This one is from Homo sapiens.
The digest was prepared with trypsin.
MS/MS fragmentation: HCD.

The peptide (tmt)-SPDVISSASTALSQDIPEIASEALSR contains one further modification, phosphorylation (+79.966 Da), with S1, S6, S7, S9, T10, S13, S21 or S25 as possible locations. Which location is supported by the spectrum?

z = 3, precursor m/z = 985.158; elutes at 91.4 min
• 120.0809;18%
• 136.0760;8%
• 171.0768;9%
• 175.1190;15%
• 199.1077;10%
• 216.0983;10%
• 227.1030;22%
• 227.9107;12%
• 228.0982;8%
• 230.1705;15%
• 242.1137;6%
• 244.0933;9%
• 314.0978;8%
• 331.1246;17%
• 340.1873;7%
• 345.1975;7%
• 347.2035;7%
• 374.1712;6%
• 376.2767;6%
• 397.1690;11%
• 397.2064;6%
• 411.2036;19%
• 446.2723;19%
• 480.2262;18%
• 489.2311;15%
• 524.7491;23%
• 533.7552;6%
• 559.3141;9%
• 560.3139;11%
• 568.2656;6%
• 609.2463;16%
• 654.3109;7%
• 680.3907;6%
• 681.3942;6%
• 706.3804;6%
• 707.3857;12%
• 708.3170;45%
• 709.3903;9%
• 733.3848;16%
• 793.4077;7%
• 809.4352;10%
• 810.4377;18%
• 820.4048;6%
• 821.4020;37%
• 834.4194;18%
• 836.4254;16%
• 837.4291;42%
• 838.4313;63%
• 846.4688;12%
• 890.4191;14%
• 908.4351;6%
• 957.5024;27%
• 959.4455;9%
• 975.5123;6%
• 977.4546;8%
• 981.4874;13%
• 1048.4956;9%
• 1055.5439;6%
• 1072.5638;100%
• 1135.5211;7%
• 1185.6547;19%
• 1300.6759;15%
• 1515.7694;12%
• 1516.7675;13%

The evidence from b3 at 609.2463, b4 at 708.3170 and b5 at 821.4020 fits S1 and not S6. A fit to b3 at 609.2463, b4 at 708.3170 and b5 at 821.4020 is obtained with S1 and not with S7. There is a fit between b3 at 609.2463, b4 at 708.3170 and b5 at 821.4020 and S1, and none between b3 at 609.2463, b4 at 708.3170 and b5 at 821.4020 and S9. The location is S1: (tmt)-S(ph)PDVISSASTALSQDIPEIASEALSR.

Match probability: 98%
Peak labels: 175.1190 = y1, 199.1077 = PE-28 internal, 216.0983 = SQ internal, 227.1030 = PE internal, 230.1705 = tag ion, 244.0933 = QD internal, 331.1246 = SQD internal, 340.1873 = IPE internal, 397.1690 = b1, 446.2723 = y4, 609.2463 = b3, 708.3170 = b4, 733.3848 = y7, 793.4077 = a5, 821.4020 = b5, 846.4688 = y8, 890.4191 = b6-18, 908.4351 = b6, 957.5024 = y9-18, 975.5123 = y9, 977.4546 = b7-18, 1048.4956 = b8-18, 1072.5638 = y10, 1135.5211 = b9-18, 1185.6547 = y11, 1300.6759 = y12, 1515.7694 = y14, 1516.7675 = y14 iso1